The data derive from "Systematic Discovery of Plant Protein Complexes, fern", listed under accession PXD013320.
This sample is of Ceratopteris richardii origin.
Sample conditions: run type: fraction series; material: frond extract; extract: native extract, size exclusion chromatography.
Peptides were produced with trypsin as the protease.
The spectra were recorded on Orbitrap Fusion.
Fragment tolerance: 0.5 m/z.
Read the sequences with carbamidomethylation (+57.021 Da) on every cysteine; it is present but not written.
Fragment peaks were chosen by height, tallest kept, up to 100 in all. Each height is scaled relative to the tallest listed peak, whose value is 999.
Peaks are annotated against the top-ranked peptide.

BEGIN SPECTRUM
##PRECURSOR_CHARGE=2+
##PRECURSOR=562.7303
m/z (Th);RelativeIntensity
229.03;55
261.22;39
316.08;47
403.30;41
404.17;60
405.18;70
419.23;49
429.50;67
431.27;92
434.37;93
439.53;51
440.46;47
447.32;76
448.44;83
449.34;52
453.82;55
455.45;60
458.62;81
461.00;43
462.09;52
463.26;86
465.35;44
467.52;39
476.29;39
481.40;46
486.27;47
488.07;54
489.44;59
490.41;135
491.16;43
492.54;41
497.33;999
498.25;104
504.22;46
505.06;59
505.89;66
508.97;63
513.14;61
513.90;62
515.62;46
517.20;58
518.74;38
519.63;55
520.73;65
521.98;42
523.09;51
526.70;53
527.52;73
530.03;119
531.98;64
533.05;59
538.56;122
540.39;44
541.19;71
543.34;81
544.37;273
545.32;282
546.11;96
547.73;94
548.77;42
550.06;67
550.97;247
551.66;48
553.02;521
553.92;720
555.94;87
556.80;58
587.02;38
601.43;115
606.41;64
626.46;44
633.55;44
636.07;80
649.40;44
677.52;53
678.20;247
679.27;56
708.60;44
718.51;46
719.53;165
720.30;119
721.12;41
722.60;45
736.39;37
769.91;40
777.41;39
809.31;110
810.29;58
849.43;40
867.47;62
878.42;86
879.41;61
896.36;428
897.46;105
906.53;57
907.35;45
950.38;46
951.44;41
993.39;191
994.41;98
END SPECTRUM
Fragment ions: b2 (229.03), b3 (316.08), y8^2 (497.33), p-H2O^2 (553.92), y5 (678.20), y5 M+1 (679.27), y6 (809.31), y6 M+1 (810.29), y7-H2O (878.42), y7 (896.36), y7 M+1 (897.46), b8 (950.38), y8 (993.39), y8 M+1 (994.41)
Best hit: MPSMDEQMR
ID confidence: 0.99
Molecular formula: C43H73N13O16S3 | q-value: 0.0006 | Protein match: phosphoenolpyruvate carboxylase (KP509_20G053500, A0A8T2SG43) | Protein positions: 19-27 | Measured neutral mass: 1123.446 Da